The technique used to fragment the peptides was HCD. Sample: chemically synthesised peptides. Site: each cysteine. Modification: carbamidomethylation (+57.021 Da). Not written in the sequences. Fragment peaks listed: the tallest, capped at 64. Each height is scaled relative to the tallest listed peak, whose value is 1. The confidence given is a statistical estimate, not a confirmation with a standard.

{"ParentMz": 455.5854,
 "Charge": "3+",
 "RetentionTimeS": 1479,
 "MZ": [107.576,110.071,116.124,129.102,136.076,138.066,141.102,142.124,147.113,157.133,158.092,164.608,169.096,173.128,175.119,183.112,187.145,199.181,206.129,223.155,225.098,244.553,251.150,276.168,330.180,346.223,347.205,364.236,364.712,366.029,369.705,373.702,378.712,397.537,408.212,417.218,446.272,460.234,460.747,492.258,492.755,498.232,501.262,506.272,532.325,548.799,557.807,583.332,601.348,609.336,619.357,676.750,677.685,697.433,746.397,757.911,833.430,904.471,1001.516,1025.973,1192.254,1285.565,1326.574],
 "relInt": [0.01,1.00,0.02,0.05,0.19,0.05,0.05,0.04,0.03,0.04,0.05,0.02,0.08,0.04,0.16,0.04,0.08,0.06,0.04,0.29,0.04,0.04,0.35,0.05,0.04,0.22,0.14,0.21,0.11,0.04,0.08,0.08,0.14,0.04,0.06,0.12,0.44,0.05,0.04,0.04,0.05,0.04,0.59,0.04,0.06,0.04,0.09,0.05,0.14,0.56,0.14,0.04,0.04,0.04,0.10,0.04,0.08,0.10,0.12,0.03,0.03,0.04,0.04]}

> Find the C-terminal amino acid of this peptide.
Arginine, written R.

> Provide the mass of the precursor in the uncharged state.
Taking the proton mass 1.00728 off the m/z and then multiplying by 3 gives 1363.734 Da.

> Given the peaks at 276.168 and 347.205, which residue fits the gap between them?
Taking the difference yields 71.037, in agreement with alanine (A), residue mass 71.037.

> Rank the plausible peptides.
1. HLLPASHYVATR | 0.99

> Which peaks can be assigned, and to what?
m/z 110.071: Imm-H
m/z 501.262: y9++
m/z 609.336: y5+
m/z 446.272: y4+
m/z 251.150: b2+
m/z 223.155: a2+
m/z 346.223: b3-H2O+
m/z 364.236: b3+
m/z 136.076: Imm-Y
m/z 175.119: y1+
m/z 601.348: b6-H2O+
m/z 619.357: b6+
m/z 378.712: b7++
m/z 347.205: y3+
m/z 1001.516: y9+
m/z 417.218: y7++
m/z 904.471: y8+
m/z 746.397: y6+
m/z 557.807: y10++
m/z 369.705: b7-H2O++
m/z 373.702: y6++
m/z 169.096: internal-PA
m/z 833.430: y7+
m/z 532.325: b5+
m/z 408.212: y7-H2O++
m/z 276.168: y2+
m/z 492.755: y9-H2O++ isotope
m/z 141.102: internal-PA-CO
m/z 158.092: y1-NH3+
m/z 492.258: y9-H2O++
m/z 330.180: y3-NH3+
m/z 225.098: internal-SH
m/z 548.799: y10-H2O++

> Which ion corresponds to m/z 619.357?
Identity of m/z 619.357: b6+ - the first 6 residues (HLLPAS), charge 1+.

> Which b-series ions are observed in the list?
b2, b3, b5, b6 and b7.

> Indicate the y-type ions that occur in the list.
y1, y2, y3, y4, y5, y6, y7, y8, y9 and y10.